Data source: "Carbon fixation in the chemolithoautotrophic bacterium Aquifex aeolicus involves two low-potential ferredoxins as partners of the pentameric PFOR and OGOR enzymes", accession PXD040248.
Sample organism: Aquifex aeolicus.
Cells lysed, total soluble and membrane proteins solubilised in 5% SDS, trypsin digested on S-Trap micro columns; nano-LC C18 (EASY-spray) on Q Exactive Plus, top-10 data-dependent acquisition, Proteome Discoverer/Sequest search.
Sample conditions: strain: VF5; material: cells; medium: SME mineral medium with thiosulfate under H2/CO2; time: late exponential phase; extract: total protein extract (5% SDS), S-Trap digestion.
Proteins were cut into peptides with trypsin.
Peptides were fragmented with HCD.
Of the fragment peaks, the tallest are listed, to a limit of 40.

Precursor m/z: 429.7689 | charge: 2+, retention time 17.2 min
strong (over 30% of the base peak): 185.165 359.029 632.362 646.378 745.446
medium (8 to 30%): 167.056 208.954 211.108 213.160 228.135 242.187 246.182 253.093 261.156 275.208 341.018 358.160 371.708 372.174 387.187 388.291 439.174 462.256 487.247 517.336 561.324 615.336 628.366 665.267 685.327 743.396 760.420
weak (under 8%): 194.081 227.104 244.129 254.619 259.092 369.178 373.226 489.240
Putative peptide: IVEELKK [more likely than not] / IVEEKIK [less likely]
Precursor neutral mass: 857.523 Da
Peaks accounted for, assuming the first:
  185.165 a2
  213.160 b2
  275.208 y2
  358.160 internal-VEE
  372.174 internal-EEL
  373.226 y6(2+)
  388.291 y3
  517.336 y4
  628.366 y5-H2O
  646.378 y5
  745.446 y6
Probable second peptide in the scan: VQAVSEVK, charge 2, m/z 430.25; its peaks: b2 228.135, y2 246.182, y4 462.256, y5 561.324, y6 632.362, y7 760.420